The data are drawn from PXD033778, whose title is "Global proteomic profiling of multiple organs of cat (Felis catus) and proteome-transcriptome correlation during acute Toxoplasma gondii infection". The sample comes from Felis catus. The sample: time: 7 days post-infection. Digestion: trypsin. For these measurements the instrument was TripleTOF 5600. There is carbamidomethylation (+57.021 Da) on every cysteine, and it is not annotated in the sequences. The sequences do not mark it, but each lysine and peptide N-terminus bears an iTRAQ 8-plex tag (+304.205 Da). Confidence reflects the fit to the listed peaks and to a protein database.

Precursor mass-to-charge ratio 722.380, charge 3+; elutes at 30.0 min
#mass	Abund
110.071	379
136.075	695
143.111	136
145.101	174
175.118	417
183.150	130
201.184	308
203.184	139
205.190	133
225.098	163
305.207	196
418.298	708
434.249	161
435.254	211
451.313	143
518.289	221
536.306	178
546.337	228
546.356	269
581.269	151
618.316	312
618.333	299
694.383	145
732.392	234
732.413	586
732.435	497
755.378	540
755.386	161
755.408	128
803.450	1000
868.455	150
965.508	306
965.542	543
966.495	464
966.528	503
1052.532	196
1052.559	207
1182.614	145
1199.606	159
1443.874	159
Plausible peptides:
#1 IQADAYFSPIHSQLDR 0.99
Matched intensity: 55%; Cleavages seen: 11 of 15; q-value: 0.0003; Source protein: Adenylosuccinate lyase (ADSL, A0ABI8ADP7); Organism: Felis catus; Precursor neutral mass: 2164.118 Da; Residues the ladder does not order: A3-D4, S12-D15
Fragment matches: y1 175.118; y5 618.316; y6 755.378; y7 868.455; y8 965.508; y9 1052.532; y10 1199.606; b1 418.298; b2 546.356; b4 732.413; b5 803.450; b6 966.528; b8-H2O 1182.614; internal HS 225.098; H immonium 110.071; Y immonium 136.075